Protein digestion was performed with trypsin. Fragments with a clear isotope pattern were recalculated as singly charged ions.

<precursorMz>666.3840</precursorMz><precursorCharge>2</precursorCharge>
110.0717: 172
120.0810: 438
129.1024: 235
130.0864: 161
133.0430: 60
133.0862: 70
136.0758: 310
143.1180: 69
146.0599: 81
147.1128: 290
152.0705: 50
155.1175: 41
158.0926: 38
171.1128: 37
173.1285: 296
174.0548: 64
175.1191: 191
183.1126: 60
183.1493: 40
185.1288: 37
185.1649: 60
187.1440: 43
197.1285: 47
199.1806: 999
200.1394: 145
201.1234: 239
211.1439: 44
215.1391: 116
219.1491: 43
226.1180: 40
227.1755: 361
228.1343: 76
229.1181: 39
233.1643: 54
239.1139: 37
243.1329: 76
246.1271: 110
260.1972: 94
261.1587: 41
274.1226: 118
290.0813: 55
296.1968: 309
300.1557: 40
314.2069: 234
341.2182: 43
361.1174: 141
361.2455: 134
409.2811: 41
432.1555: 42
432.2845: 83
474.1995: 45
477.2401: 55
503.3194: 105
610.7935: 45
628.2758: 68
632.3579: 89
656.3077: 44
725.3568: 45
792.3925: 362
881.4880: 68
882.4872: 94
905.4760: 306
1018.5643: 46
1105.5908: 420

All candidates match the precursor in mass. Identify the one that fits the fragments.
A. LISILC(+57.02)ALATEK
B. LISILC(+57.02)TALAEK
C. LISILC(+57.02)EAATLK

Option C.

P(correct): 0.99
Peaks accounted for: y1-H2O (129.1024), y1-NH3 (130.0864), imm C(cam) (133.0430), y1 (147.1128), int. IS-CO (173.1285), int. IS-H2O (183.1126), int. TL-CO (187.1440), int. TL-H2O (197.1285), a2 (199.1806), int. IS (201.1234), int. TL (215.1391), b2 (227.1755), int. LC(+57.02)-CO (246.1271), y2 (260.1972), int. LC(+57.02) (274.1226), int. C(+57.02)E (290.0813), b3-H2O (296.1968), b3 (314.2069), int. C(+57.02)EA (361.1174), y3 (361.2455), b4-H2O (409.2811), int. C(+57.02)EAA (432.1555), y4 (432.2845), int. LC(+57.02)EA (474.1995), y5 (503.3194), y6 (632.3579), y7 (792.3925), y8 (905.4760), y9 (1018.5643), y10 (1105.5908)